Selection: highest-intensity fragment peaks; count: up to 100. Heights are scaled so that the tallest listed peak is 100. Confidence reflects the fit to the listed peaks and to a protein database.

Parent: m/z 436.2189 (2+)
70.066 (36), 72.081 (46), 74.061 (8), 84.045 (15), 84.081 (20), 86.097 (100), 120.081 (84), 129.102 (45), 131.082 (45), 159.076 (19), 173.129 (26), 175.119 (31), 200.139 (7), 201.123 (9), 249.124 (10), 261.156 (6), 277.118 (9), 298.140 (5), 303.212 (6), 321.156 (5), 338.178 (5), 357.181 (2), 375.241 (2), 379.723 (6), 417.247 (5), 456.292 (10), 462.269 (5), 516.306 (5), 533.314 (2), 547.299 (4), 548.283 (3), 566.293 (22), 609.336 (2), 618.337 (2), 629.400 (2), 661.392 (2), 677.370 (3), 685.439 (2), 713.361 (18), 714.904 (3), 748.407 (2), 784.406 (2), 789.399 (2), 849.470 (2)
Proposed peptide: SAFEVYR (99%)
Modifications: none | Theoretical neutral mass: 870.4236 Da | Error: -0.4 ppm | Backbone bonds with an ion: 4 of 6 | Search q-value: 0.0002 | Protein match: Inhibitor of Bruton tyrosine kinase (Ibtk, Q6ZPR6) | Residues: 682-688 | Observed mass: 870.423 Da
Peak assignments: 120.081 imm F; 72.081 imm V; 131.082 a(2); 175.119 y(1); 566.293 y(4); 159.076 b(2); 713.361 y(5); 84.045 imm E-H2O; 249.124 internal FE-CO; 277.118 internal FE; 321.156 y(2)-NH3; 548.283 y(4)-H2O; 357.181 y(5)²⁺; 784.406 y(6)

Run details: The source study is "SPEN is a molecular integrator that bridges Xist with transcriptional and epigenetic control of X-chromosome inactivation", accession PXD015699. Sample species: Mus musculus. Conditions of this sample: material: nuclear extract; extract: GFP-trap immunoprecipitate. The sample was digested using trypsin. Fragment spectra were generated by HCD and measured on Q Exactive HF-X.